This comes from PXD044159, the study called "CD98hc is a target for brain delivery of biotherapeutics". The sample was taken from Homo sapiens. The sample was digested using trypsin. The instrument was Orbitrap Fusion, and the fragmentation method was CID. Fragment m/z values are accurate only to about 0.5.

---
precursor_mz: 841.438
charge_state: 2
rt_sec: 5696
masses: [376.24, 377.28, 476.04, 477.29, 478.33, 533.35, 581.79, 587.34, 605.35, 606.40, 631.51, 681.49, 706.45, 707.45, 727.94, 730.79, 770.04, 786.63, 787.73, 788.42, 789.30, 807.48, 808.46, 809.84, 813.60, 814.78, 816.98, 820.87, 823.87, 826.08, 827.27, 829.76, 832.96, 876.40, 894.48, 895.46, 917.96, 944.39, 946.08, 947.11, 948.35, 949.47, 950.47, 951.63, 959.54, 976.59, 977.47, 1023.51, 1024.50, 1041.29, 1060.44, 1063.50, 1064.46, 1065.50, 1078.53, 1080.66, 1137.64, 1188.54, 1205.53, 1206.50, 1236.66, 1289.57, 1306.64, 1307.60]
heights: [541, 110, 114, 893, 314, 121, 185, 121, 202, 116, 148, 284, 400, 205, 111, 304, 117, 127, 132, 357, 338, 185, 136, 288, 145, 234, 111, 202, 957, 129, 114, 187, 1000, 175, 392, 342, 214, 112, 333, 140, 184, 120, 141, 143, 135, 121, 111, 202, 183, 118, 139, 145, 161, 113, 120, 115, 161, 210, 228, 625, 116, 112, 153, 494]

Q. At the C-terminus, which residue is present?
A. It is lysine (K).

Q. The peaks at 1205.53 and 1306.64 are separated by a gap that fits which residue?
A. The spacing comes out at 101.11. That corresponds to threonine (T), residue mass 101.05.

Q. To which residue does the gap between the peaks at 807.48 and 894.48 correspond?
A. Measured gap 87.00 versus residue mass 87.03: a match to serine (S).

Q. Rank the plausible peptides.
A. MWEVLESTTQTK[+229.1629], 0.99

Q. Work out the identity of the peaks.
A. 376.24 y1; 377.28 y1 isotope; 477.29 y2; 478.33 y2 isotope; 587.34 y3-18; 605.35 y3; 706.45 y4; 707.45 y4 isotope; 788.42 b6; 807.48 y5; 894.48 y6; 1023.51 y7; 1188.54 b10-17; 1205.53 b10; 1289.57 b11-17; 1306.64 b11

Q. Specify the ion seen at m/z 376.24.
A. m/z 376.24 is assigned as y1, that is, the last residue (K), charge 1+.

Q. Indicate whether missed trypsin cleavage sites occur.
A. Missed cleavages: none.

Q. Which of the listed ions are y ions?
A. y1, y2, y3, y4, y5, y6 and y7.

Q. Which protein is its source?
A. Spectrin beta chain, non-erythrocytic 1 (SPTBN1, Q01082), residues 1361 to 1372.